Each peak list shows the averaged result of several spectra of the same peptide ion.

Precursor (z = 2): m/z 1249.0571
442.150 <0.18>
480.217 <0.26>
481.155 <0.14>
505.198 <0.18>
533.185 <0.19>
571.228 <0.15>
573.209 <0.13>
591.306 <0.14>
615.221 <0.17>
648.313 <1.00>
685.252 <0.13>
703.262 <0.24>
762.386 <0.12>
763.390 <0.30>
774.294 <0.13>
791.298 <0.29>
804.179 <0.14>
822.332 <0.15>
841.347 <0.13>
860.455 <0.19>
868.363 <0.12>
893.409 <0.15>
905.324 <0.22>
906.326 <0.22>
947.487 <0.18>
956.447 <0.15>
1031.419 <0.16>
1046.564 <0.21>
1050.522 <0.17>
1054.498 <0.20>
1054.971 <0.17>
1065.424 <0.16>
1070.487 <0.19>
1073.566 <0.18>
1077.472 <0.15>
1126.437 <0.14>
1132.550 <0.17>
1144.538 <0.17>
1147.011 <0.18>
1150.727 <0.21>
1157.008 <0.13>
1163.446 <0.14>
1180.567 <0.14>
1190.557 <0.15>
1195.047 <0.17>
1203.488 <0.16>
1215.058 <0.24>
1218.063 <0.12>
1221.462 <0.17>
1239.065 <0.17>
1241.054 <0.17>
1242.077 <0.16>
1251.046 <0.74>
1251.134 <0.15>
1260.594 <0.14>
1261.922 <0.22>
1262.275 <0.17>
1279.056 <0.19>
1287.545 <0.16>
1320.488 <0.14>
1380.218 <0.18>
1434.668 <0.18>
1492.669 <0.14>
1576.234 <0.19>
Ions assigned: 648.313 y6, 685.252 b7-H2O, 703.262 b7, 860.455 y8, 905.324 b9, 906.326 b9+i, 947.487 y9, 1046.564 y10, 1054.971 y21(2+), 1147.011 y23-H2O(2+), 1320.488 b14
Sequences that fit:
1) GEAMQDASDAAN[Deamidated]SAMVSVIGLDSEK (strong, 90%)
Chemical formula: C100H165N27O43S2; Share of listed intensity explained: 23%; Order not shown by the fragments: G1-M4, Q5-A7, S8-D9, A10-A14, V18-I19, G20-K25

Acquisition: The biological material was derived from Zea mays. Spectra were acquired by CID fragmentation.